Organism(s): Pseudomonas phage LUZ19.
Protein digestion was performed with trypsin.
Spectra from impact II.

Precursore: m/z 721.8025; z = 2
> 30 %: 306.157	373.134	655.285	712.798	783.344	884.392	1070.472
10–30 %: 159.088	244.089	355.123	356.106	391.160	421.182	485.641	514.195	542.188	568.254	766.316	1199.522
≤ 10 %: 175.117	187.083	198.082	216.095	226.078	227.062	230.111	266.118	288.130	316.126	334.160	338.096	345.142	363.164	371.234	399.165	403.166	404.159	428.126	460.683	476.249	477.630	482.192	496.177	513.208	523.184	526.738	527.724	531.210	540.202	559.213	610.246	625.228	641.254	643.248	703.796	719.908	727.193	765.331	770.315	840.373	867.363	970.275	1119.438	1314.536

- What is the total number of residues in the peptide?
  11 residues in total.

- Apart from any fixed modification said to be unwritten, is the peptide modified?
  No, nothing to report.

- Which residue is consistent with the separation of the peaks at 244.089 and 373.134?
  A difference of 129.045 is observed; it matches glutamate (E), residue mass 129.043.

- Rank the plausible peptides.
  QDEWTQSFDMR [high, 99%]

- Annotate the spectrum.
  175.117 (y1), 216.095 (a2), 226.078 (b2-H2O), 227.062 (b2-NH3), 230.111 (int. TQ), 244.089 (b2), 306.157 (y2), 316.126 (int. EW), 345.142 (a3), 355.123 (b3-H2O), 356.106 (b3-NH3), 363.164 (int. QSF), 373.134 (b3), 404.159 (y3-NH3), 421.182 (y3), 526.738 (y8-H2O++), 542.188 (b4-NH3), 559.213 (b4), 568.254 (y4), 655.285 (y5), 712.798 (prec-H2O++), 765.331 (y6-H2O), 766.316 (y6-NH3), 770.315 (b6-H2O), 783.344 (y6), 867.363 (y7-NH3), 884.392 (y7), 1070.472 (y8), 1119.438 (b9-H2O), 1199.522 (y9), 1314.536 (y10)

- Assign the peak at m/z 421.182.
  The peak at m/z 421.182 is y3: the last 3 residues (DMR), charge 1+.

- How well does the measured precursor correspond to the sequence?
  The m/z calculates to 721.8039, so the error is -1.9 ppm.